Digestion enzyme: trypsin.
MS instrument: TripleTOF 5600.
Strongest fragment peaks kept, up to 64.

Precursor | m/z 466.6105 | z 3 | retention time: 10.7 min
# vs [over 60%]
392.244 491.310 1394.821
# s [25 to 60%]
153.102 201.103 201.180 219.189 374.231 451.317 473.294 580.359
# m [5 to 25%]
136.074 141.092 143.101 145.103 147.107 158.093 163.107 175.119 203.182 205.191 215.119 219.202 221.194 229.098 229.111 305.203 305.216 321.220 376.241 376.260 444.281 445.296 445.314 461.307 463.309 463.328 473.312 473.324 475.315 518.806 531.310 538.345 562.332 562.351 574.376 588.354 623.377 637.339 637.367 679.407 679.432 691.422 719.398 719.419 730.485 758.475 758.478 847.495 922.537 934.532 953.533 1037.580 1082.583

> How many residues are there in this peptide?
A total of 7 residues.

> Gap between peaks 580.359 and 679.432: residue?
The interval measures 99.073 and matches valine (V), residue mass 99.068.

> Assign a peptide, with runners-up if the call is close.
[+304.2054]-SVPMVEK[+304.2054]
Confidence: 98%
Other contenders: n/a

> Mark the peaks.
b1 at 392.24, y1 at 451.32, b2-H2O at 473.29, b2 at 491.31, y2-H2O at 562.35, y2 at 580.36, y3 at 679.43, b4 at 719.40